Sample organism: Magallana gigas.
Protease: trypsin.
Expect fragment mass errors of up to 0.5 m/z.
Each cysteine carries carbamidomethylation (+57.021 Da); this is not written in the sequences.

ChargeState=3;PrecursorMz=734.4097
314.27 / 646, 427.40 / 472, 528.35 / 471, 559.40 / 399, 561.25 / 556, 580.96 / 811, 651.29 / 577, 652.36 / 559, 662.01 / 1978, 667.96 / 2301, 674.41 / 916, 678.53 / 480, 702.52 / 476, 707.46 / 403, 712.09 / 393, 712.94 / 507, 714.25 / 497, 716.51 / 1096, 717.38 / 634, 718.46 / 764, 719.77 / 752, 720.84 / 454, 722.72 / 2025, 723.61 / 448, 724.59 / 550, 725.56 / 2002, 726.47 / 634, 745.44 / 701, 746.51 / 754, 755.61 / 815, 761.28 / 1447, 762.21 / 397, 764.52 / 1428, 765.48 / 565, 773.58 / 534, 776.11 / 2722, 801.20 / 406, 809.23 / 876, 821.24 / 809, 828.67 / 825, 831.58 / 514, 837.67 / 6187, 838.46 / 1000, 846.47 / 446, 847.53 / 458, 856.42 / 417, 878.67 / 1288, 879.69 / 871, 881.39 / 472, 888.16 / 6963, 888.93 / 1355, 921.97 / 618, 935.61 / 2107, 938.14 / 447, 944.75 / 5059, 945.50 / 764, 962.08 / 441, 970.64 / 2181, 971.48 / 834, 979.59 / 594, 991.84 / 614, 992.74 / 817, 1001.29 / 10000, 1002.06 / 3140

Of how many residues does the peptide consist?
It has 22 residues.

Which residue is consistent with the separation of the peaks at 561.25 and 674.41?
Observed difference: 113.16. Matching residue: leucine or isoleucine (L/I). Residue mass: 113.08.

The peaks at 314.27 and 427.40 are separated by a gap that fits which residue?
The residue matching the gap of 113.13 is leucine or isoleucine (L/I), residue mass 113.08.

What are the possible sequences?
{"TVIITGANTGIGKETAIDLASR": "high, 99%"}

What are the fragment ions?
561.25 y5+; 674.41 y6+; 745.44 y7+; 846.47 y8+; 580.96 y11++; 716.51 y14++; 773.58 y15++; 809.23 y16++; 837.67 y17++; 888.16 y18++; 944.75 y19++; 1001.29 y20++; 667.96 y20+++; 314.27 b3+; 427.40 b4+; 528.35 b5+; 678.53 b14++; 821.24 b17++; 878.67 b18++; 970.64 b20++; 755.61 b16-H2O++; 764.52 b16++ or y15-H2O++

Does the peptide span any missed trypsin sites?
1 missed: after K13.

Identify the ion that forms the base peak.
You are looking at y20++ at m/z 1001.29, which corresponds to the last 20 residues (IITGANTGIGKETAIDLASR), charge 2+.

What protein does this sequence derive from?
Retinol dehydrogenase 13 (A0A8W8I7C1), residues 88 to 109; number of other genes with the same peptide: 5.